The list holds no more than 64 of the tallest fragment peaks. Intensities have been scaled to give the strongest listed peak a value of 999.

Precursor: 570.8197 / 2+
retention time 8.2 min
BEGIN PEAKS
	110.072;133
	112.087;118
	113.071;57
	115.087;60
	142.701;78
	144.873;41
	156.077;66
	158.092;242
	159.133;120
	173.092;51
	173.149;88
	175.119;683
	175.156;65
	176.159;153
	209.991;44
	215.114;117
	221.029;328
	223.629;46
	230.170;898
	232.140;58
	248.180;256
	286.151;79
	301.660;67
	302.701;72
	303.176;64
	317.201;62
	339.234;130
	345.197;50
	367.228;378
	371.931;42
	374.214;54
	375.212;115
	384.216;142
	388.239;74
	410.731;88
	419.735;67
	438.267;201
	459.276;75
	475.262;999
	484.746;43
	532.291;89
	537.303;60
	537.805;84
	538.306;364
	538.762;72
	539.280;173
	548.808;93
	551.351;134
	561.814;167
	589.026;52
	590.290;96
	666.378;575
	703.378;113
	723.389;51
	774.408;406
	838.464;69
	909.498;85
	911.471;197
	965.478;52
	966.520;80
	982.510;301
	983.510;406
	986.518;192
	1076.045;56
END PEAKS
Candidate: (tmt)-HALDTAAGR [very strong, 99%]
Explained intensity: 61%
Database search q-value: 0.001
Specificity: one end was not made by the enzyme
Order not shown by the fragments: none
Labelled peaks:
- 110.072: Imm-H
- 112.087: Imm-R-NH3
- 158.092: y1-NH3
- 173.092: int. TA
- 175.119: y1
- 215.114: y2-NH3
- 230.170: cleaved tag
- 232.140: y2
- 286.151: y3-NH3
- 303.176: y3
- 339.234: a1
- 367.228: b1
- 374.214: y4
- 375.212: b5-H2O²⁺
- 384.216: b5²⁺
- 410.731: b6-H2O²⁺
- 419.735: b6²⁺
- 438.267: b2
- 475.262: y5
- 551.351: b3
- 561.814: prec-H2O²⁺
- 590.290: y6
- 666.378: b4
- 703.378: y7
- 774.408: y8
- 838.464: b6
- 909.498: b7
- 966.520: b8

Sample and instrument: Sample species: Oceanidesulfovibrio marinus. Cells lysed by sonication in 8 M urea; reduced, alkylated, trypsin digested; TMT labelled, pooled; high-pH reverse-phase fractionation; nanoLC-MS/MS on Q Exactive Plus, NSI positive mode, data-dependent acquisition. Recorded for this sample: run type: fraction series; strain: CS1; material: cells. Enzymatic digestion was performed using trypsin. Fragmentation: HCD; instrument: Q Exactive Plus.